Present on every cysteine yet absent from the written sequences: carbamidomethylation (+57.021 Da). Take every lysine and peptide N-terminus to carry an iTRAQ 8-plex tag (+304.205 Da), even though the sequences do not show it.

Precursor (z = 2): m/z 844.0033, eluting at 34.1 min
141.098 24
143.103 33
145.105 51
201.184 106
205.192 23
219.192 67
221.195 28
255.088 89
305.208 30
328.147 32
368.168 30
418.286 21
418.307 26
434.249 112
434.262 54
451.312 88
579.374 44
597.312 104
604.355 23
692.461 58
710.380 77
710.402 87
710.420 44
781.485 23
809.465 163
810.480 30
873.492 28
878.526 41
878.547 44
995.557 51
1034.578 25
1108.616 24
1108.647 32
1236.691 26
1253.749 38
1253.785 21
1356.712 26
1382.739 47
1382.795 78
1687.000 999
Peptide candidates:
#1 EYLVWLQK, probability 0.99
Modified residues: only the fixed ones
Chemical formula: C67[13C]14H127N17[15N]2O19
Precursor error: -2.7 ppm
Intensity explained: 63%
Cleavages seen: 7 of 7
Precursor neutral mass: 1685.992 Da
Order not shown by the fragments: none
Fragment assignments: 434.25 (b1), 451.31 (y1), 579.37 (y2), 597.31 (b2), 692.46 (y3), 710.40 (b3), 809.47 (b4), 878.55 (y4), 995.56 (b5), 1108.65 (b6), 1236.69 (b7), 1253.75 (y7), 1687.00 (p)

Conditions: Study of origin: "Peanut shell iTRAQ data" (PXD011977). The sample was sourced from Arachis hypogaea. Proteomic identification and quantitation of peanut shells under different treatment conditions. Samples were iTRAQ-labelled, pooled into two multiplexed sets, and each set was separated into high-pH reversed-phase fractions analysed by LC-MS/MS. Sample details: run type: fraction series; material: shell; extract: high-pH reversed-phase peptide fraction; itraq channels: mixed treatment conditions. Proteolysis: trypsin. Measured on TripleTOF 5600.